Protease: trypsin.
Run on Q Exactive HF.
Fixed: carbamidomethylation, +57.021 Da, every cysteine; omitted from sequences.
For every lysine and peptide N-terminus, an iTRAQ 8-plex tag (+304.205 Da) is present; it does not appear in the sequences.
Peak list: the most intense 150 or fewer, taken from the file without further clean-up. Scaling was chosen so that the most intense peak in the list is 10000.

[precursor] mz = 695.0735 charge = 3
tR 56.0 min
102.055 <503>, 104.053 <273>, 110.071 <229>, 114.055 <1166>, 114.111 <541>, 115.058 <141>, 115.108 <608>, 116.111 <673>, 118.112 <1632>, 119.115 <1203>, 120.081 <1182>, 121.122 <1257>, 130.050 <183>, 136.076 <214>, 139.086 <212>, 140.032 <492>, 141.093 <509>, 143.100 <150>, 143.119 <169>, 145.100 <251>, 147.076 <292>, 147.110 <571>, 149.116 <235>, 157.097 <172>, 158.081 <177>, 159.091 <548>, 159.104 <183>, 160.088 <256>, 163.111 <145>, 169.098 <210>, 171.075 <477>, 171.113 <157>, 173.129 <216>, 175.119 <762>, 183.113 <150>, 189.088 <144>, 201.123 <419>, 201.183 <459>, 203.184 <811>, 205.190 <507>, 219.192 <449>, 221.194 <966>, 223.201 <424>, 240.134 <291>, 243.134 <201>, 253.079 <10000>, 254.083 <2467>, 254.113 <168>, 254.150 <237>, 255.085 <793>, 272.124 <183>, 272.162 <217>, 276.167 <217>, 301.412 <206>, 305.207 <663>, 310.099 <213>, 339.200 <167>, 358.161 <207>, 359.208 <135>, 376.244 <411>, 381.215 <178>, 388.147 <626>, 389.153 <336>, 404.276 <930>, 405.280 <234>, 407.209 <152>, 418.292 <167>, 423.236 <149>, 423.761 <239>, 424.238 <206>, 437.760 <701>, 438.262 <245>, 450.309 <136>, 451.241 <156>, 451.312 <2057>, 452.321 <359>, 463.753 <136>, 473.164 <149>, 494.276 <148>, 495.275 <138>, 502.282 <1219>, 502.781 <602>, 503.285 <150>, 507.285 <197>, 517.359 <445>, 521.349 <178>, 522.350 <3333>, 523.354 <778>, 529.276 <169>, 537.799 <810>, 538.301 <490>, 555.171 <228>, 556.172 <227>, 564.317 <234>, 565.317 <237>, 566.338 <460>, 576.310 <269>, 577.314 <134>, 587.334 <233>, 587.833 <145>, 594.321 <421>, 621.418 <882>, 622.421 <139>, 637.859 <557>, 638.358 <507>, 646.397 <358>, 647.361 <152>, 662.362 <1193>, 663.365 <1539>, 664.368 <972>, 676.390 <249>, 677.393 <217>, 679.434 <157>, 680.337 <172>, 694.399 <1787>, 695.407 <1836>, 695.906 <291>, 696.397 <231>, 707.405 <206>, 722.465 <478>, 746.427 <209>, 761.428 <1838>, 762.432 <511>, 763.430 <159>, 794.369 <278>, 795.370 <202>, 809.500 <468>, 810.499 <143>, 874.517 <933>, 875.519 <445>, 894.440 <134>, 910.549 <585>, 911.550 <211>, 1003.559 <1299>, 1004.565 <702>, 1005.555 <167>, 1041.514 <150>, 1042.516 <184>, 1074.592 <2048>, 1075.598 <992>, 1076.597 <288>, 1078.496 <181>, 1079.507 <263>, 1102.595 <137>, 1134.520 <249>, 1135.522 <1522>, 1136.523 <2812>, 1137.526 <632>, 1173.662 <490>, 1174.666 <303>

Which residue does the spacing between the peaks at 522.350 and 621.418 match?
gap=99.068; residue=valine (V); residue mass=99.068

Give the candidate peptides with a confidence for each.
1. VLEDIEAVTSTVAK: 0.99

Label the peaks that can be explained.
  102.055 imm E
  114.111 tag reporter
  115.108 tag reporter
  116.111 tag reporter
  118.112 tag reporter
  119.115 tag reporter
  121.122 tag reporter
  305.207 cleaved tag
  358.161 internal-LED
  404.276 b1
  405.280 b1 13C
  451.312 y1
  517.359 b2
  522.350 y2
  523.354 y2 13C
  621.418 y3
  622.421 y3 13C
  646.397 b3
  722.465 y4
  761.428 b4
  762.432 b4 13C
  763.430 b4 13C2
  809.500 y5
  810.499 y5 13C
  874.517 b5
  875.519 b5 13C
  910.549 y6
  911.550 y6 13C
  1003.559 b6
  1004.565 b6 13C
  1074.592 b7
  1075.598 b7 13C
  1076.597 b7 13C2
  1173.662 b8
  1174.666 b8 13C

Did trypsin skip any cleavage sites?
No.